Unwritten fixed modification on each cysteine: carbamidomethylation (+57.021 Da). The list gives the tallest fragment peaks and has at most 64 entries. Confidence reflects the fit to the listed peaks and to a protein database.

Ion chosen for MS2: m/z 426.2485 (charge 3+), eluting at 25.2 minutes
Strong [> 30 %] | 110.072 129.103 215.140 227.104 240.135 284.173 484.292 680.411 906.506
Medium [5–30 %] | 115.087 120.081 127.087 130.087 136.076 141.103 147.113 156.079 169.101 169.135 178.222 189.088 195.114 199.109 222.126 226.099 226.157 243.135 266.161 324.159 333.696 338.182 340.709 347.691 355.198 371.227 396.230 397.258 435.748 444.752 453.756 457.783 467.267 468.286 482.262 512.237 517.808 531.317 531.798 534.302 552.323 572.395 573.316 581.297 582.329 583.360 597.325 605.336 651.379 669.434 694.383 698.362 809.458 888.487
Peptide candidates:
- LEKPEPVSIHK (0.99)
Theoretical neutral mass: 1275.7187 Da; Precursor error: +3.9 ppm; Bond coverage: 10 of 10; Protein's organism: Pogona vitticeps
Matched peaks: {"110.072": "H immonium", "129.103": "y1-H2O", "130.087": "y1-NH3", "147.113": "y1", "199.109": "internal PE-CO", "215.140": "a2", "226.157": "internal KP", "227.104": "internal PE", "243.135": "b2", "266.161": "y2-H2O", "284.173": "y2", "324.159": "internal PEP", "338.182": "internal SIH", "340.709": "y6++", "347.691": "b6++", "355.198": "internal EKP", "371.227": "b3", "396.230": "y7-H2O++", "397.258": "y3", "444.752": "y8-H2O++", "453.756": "y8++", "467.267": "y4-NH3", "468.286": "b4", "484.292": "y4", "517.808": "y9++", "534.302": "internal PVSIH", "573.316": "y10-H2O++", "582.329": "y10++", "583.360": "y5", "597.325": "b5", "680.411": "y6", "694.383": "b6", "809.458": "y7", "888.487": "y8-H2O", "906.506": "y8"}

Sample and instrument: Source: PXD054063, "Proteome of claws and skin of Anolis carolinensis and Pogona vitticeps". The study's record names Anolis carolinensis and Pogona vitticeps. The protease used was trypsin. Instrument = Orbitrap Exploris 480; fragmentation = HCD.